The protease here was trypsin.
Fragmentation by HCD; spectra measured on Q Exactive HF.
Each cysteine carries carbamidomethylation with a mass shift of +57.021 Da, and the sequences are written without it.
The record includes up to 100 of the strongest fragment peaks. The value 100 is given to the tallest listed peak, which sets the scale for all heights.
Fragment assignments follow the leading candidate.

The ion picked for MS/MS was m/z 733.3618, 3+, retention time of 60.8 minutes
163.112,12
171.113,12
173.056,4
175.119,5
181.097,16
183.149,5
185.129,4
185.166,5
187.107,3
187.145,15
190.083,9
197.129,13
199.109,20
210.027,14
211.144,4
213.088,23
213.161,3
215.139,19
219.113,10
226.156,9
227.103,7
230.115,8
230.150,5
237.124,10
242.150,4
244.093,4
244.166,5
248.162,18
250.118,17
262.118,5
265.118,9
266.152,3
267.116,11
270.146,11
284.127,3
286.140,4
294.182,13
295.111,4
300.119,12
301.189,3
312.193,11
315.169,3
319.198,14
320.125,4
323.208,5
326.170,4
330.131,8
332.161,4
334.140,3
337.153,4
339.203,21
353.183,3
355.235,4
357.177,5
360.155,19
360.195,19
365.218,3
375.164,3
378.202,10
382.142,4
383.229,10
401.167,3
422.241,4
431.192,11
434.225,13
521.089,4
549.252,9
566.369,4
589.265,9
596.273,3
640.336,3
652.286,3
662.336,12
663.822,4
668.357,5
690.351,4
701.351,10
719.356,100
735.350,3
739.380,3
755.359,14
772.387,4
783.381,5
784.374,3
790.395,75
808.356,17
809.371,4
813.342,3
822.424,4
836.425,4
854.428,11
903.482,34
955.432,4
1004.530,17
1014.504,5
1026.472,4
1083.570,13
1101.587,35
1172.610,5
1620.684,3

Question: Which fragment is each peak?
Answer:
- 719.356: y7
- 790.395: y8
- 1101.587: y11
- 903.482: y9
- 213.088: int(PD)
- 199.109: int(PT)
- 360.195: b3-18
- 215.139: b2
- 360.155: int(PDF)
- 248.162: y2
- 808.356: b7
- 1004.530: y10
- 181.097: int(PT-18)
- 187.145: a2
- 319.198: y3
- 434.225: y4
- 1083.570: y11-18
- 294.182: int(PTL-18)
- 197.129: b2-18
- 300.119: int(SPD)
- 662.336: y6
- 171.113: int(GL)
- 270.146: int(APT)
- 312.193: int(PTL)
- 431.192: int(PDFA)
- 267.116: int(YM-28)
- 219.113: int(FA)
- 383.229: int(APTL)
- 237.124: int(TY-28)
- 701.351: y7-18
- 378.202: b3
- 549.252: y5
- 265.118: int(TY)
- 357.177: int(AGLD)
- 230.150: y2-18
- 1172.610: y12
- 382.142: int(YMS)
- 1026.472: b9
- 772.387: y8-18
- 242.150: int(LAG)
- 286.140: int(GLD)
- 836.425: y17-18^2
- 955.432: b8
- 355.235: int(LAGL)
- 185.129: int(LA)
- 295.111: int(YM)
- 301.189: y3-18
- 334.140: int(DFA)
- 401.167: int(GLDD)
- 596.273: b5

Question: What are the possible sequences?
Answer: ITYMSPDFAAPTLAGLDDATK 99%